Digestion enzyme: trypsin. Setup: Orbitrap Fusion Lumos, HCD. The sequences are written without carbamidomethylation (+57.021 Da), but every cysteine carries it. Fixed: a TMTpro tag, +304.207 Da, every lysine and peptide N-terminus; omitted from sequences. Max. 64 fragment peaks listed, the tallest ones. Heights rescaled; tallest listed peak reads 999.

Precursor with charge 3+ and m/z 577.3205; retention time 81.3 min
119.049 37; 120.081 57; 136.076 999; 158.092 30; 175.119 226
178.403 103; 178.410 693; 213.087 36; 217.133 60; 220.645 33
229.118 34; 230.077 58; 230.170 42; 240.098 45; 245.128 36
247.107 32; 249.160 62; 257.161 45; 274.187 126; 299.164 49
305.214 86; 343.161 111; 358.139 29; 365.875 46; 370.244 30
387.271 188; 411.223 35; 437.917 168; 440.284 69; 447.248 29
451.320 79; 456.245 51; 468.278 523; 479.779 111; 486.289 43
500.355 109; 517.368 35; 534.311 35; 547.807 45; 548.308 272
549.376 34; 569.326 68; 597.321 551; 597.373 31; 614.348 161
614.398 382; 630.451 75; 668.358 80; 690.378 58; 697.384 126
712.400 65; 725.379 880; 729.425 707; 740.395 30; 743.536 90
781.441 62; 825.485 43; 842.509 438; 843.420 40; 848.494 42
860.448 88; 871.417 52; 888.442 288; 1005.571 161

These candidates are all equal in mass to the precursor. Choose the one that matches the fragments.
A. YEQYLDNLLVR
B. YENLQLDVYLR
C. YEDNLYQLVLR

Answer A: YEQYLDNLLVR.

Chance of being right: 99%
Fragment matches:
136.076: Imm-Y
158.092: y1-17
175.119: y1
229.118: int(LD)
230.077: int(DN)
257.161: y2-17
274.187: y2
305.214: tag ion
343.161: int(LDN)
370.244: y3-17
387.271: y3
440.284: a1
456.245: int(LDNL)
468.278: b1
500.355: y4
569.326: a2
597.321: b2
597.373: y5-17
614.398: y5
697.384: a3
712.400: y6-17
725.379: b3
729.425: y6
825.485: y7-17
842.509: y7
860.448: a4
871.417: b4-17
888.442: b4
1005.571: y8